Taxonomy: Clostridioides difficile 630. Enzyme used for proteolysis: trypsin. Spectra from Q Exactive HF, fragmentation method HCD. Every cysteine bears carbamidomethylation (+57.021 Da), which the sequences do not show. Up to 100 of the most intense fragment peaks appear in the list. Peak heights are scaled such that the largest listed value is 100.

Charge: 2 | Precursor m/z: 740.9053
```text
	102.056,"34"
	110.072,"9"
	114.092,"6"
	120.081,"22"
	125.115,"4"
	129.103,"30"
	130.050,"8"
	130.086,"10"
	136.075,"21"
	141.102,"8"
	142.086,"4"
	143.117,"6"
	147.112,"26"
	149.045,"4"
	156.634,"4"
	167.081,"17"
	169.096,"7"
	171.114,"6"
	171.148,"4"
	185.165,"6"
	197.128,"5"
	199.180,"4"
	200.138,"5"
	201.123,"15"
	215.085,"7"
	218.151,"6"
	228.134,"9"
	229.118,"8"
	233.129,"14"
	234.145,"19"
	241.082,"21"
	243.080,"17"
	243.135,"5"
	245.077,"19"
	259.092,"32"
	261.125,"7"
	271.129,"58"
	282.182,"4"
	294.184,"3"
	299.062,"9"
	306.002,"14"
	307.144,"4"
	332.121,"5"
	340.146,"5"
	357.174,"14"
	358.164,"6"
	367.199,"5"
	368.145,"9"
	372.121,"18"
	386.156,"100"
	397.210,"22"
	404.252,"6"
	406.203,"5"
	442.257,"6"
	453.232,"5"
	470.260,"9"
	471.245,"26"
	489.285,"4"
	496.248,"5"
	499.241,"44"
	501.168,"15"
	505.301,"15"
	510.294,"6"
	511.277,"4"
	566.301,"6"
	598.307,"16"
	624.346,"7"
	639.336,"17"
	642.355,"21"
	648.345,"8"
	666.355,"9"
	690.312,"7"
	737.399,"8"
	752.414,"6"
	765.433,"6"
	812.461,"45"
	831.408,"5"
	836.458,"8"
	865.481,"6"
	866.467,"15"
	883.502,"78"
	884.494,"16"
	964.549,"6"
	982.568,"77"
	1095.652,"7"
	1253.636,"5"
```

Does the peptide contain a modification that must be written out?
Yes. Mods: formylation on the N-terminus.

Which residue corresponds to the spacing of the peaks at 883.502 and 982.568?
The spacing of 99.066 matches valine (V), whose residue mass is 99.068.

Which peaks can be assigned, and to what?
m/z 147.11: y1
m/z 218.15: y2
m/z 404.25: y4
m/z 505.30: y5
m/z 642.36: y6
m/z 812.46: y8
m/z 883.50: y9
m/z 442.26: y9++
m/z 982.57: y10
m/z 1095.65: y11
m/z 142.09: b1
m/z 271.13: b2
m/z 386.16: b3
m/z 499.24: b4
m/z 598.31: b5
m/z 129.10: y1-H2O
m/z 130.09: y1-NH3
m/z 200.14: y2-H2O
m/z 201.12: y2-NH3
m/z 624.35: y6-H2O
m/z 865.48: y9-H2O
m/z 866.47: y9-NH3
m/z 964.55: y10-H2O
m/z 368.15: b3-H2O
m/z 114.09: a1
m/z 243.14: a2
m/z 358.16: a3
m/z 471.25: a4
m/z 143.12: internal VA-CO
m/z 171.11: internal VA
m/z 228.13: internal VAG
m/z 229.12: internal DI
m/z 245.08: internal ED
m/z 102.06: imm E
m/z 110.07: imm H

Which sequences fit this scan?
(+27.99)-IEDIVAGIHTSVAK, probability 90%

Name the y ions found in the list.
y1, y2, y4, y5, y6, y8, y9, y10 and y11.

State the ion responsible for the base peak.
The peak at m/z 386.156 is the ion b3, which here means the first 3 residues (IED), charge 1+.

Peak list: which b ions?
b1, b2, b3, b4 and b5.